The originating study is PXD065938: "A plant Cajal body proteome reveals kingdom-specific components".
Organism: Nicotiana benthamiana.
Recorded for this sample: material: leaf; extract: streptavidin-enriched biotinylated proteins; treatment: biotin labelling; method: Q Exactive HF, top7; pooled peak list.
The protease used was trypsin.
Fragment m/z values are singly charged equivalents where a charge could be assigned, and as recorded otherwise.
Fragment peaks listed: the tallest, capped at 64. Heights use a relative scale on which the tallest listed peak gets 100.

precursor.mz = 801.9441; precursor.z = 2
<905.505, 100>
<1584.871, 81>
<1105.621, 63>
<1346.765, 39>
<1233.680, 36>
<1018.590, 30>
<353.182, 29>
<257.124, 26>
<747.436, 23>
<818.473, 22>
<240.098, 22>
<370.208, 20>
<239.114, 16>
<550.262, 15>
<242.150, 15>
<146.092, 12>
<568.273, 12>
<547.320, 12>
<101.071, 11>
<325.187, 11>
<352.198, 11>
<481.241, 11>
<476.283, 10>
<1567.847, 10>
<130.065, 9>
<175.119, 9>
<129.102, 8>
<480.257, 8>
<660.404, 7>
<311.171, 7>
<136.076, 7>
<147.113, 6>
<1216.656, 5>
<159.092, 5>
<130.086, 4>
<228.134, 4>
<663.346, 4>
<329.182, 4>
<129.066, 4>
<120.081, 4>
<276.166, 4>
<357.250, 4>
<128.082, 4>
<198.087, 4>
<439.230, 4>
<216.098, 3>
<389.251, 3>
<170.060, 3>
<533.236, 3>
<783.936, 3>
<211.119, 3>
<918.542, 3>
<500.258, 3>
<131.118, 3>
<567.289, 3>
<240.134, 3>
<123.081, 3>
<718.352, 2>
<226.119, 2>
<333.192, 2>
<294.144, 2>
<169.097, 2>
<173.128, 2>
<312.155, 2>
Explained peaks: 175.119 is y(1) | 276.166 is y(2) | 389.251 is y(3) | 476.283 is y(4) | 547.320 is y(5) | 660.404 is y(6) | 747.436 is y(7) | 818.473 is y(8) | 905.505 is y(9) | 1018.590 is y(10) | 1105.621 is y(11) | 1233.680 is y(12) | 1346.765 is y(13) | 257.124 is b(2) | 370.208 is b(3) | 1216.656 is y(12)-NH3 | 239.114 is b(2)-H2O | 240.098 is b(2)-NH3 | 352.198 is b(3)-H2O | 353.182 is b(3)-NH3 | 480.257 is b(4)-H2O | 481.241 is b(4)-NH3 | 567.289 is b(5)-H2O | 568.273 is b(5)-NH3 | 101.071 is a(1) | 198.087 is QS-H2O internal | 216.098 is QS internal | 242.150 is QL internal | 311.171 is LQS-H2O internal | 329.182 is LQS internal
Ranking:
1. QQLQSISASLASLTR (0.99)
Mods: none
Precursor error: -0.0 ppm
Matched intensity: 70%
Backbone bonds with an ion: 13 of 14
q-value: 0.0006